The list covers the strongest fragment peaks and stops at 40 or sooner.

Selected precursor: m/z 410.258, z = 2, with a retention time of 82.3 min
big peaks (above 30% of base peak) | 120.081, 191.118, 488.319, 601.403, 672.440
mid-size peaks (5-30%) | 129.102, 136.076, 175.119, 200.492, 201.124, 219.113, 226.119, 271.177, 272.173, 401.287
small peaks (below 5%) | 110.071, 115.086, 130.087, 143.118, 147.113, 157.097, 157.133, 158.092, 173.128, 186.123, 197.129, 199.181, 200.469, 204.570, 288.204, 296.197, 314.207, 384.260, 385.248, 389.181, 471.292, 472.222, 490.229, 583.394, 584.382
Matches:
- FAISLIR (98%)
Molecular formula: C39H66N10O9 | Calculated monoisotopic mass: 818.5014 Da | Share of listed intensity explained: 85% | Backbone bonds with an ion: 6 of 6
Peak labels: 120.081 = immonium F, 158.092 = y1-NH3, 173.128 = IS-CO internal, 175.119 = y1, 191.118 = a2, 201.124 = IS internal, 219.113 = b2, 271.177 = y2-NH3, 288.204 = y2, 296.197 = ISL-H2O internal, 314.207 = ISL internal, 384.260 = y3-NH3, 401.287 = y3, 471.292 = y4-NH3, 488.319 = y4, 583.394 = y5-H2O, 584.382 = y5-NH3, 601.403 = y5, 672.440 = y6

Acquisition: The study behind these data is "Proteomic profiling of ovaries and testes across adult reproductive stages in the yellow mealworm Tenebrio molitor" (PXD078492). The sample analysed here came from Tenebrio molitor. Experimental condition: material: ovary; time: 1 days post-eclosion. Enzyme used for proteolysis: trypsin. The fragmentation method was HCD, and the measurements were made on Q Exactive HF.